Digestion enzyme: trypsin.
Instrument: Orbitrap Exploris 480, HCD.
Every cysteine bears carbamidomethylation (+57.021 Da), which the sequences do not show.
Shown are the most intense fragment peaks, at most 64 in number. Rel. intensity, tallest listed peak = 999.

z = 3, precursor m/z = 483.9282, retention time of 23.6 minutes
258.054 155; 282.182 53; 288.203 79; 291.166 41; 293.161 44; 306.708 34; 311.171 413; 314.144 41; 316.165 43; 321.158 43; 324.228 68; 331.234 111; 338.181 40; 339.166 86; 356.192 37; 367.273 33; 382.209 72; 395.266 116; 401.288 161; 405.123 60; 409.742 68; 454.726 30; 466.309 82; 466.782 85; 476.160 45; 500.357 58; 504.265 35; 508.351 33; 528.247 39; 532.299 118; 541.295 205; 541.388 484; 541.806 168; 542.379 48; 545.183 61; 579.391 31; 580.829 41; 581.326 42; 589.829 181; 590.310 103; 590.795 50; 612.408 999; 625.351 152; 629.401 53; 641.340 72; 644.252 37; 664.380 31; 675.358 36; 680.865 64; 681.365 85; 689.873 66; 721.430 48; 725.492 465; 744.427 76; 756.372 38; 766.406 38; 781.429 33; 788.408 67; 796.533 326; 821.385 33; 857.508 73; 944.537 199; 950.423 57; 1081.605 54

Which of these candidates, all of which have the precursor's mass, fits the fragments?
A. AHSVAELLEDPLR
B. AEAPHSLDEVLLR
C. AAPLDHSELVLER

B

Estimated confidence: 99%
Marked peaks:
- 944.537: y8+
- 589.829: y10++
- 401.288: y3+
- 625.351: y11++
- 532.299: y9-H2O++
- 681.365: y12-NH3++
- 288.203: y2+
- 744.427: y6+
- 857.508: y7+
- 689.873: y12++
- 680.865: y12-H2O++
- 500.357: y4+
- 950.423: b9+
- 1081.605: y9+
- 629.401: y5+
- 581.326: y10-NH3++
- 580.829: y10-H2O++
- 338.181: internal HSL
- 821.385: b8+
Probably co-isolated: GNALAPLLAK [z=2] - y3+ 331.234, b4+ 356.192, y6+ 612.408, y7+ 725.492, y8+ 796.533